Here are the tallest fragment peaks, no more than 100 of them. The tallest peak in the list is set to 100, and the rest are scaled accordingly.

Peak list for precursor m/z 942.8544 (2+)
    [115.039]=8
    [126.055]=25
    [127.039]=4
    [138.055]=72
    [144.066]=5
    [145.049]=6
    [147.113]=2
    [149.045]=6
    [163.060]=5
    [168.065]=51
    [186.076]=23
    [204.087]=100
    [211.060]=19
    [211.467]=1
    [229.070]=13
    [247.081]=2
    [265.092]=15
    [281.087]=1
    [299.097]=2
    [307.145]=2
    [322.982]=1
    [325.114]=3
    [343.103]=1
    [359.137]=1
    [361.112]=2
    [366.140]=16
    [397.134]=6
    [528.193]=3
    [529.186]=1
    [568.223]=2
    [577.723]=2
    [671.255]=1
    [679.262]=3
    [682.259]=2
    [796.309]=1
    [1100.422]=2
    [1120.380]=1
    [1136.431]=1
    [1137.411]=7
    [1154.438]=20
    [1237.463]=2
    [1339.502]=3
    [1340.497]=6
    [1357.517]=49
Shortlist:
1. C(+57.02)PTNNTC(+57.02)C(+57.02)K, carrying an N-glycan of composition HexNAc2Hex2 (+730.264 Da) at an undetermined site (0.90)
Measured neutral mass: 1883.694 Da
Assignments:
* 204.087 = HexNAc oxonium
* 138.055 = HexNAc fragment oxonium
* 168.065 = HexNAc-2H2O oxonium
* 1357.517 = Y1
* 186.076 = HexNAc-H2O oxonium
* 1154.438 = Y0
* 366.140 = HexHexNAc oxonium
* 144.066 = HexNAc fragment oxonium
* 679.262 = Y1++
* 528.193 = Hex2HexNAc oxonium
* 307.145 = y2
* 682.259 = y5
* 568.223 = y4
* 577.723 = Y0++
* 147.113 = y1
* 359.137 = b3
* 796.309 = y6
* 671.255 = b6-NH3

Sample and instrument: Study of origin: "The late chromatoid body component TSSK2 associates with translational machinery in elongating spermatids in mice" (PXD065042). Sample origin: Mus musculus. The sample: strain: C57BL/6; material: testis lysate; treatment: control mouse IgG immunoprecipitation; extract: co-immunoprecipitation on Protein G beads. For digestion, trypsin was used. The peptide ions were fragmented by HCD; the mass spectrometer was Q Exactive HF.